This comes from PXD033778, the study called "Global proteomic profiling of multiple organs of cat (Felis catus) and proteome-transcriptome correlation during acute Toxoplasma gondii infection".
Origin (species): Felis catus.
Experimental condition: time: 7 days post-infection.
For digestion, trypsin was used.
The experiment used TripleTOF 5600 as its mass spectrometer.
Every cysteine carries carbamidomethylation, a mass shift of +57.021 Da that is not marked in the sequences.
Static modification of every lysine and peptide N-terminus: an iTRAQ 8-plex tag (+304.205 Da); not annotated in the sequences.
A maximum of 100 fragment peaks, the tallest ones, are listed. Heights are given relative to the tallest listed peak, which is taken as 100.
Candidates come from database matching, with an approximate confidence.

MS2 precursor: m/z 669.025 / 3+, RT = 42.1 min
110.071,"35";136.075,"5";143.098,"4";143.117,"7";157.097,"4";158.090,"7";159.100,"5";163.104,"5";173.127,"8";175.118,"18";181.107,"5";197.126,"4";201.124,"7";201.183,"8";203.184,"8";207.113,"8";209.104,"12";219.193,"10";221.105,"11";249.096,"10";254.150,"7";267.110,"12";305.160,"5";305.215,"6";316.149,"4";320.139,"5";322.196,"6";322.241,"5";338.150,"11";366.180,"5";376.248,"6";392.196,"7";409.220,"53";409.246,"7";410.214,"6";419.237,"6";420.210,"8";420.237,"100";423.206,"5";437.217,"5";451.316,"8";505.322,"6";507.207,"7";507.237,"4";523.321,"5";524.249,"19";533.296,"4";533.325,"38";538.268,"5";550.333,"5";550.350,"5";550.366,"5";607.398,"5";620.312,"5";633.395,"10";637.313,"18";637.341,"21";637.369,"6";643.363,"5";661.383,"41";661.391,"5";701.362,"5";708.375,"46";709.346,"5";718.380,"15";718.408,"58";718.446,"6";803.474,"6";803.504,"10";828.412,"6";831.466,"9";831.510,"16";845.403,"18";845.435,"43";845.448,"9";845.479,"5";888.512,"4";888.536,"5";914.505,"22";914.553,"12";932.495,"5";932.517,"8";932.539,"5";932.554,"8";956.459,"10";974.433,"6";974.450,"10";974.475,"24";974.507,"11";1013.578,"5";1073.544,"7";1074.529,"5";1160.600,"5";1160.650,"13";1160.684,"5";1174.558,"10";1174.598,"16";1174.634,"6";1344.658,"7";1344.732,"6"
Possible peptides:
#1 DLQGLTVEHAIDSFR (confident, 99%)
Modified residues: only the fixed ones; Molecular formula: C81[13C]7H141N24[15N]O28; Theoretical neutral mass: 2004.0583 Da
Peaks accounted for: 420.237 = b1, 718.408 = b4, 409.220 = y3, 708.375 = y6, 845.435 = y7, 661.383 = b3, 533.325 = b2, 110.071 = Imm-H, 974.475 = y8, 637.341 = y5, 524.249 = y4, 175.118 = y1, 1174.598 = y10, 1160.650 = b8, 267.110 = internal EH, 209.104 = internal HA, 338.150 = internal EHA, 633.395 = a3, 956.459 = y8-H2O, 158.090 = y1-NH3, 201.124 = internal TV, 1073.544 = y9, 392.196 = y3-NH3, 305.215 = tag ion, 505.322 = a2, 828.412 = y7-NH3, 305.160 = y2-NH3, 932.539 = b6, 320.139 = internal EHA-H2O, 366.180 = internal VEH, 620.312 = y5-NH3, 437.217 = internal VEHA, 643.363 = b3-H2O, 316.149 = internal IDS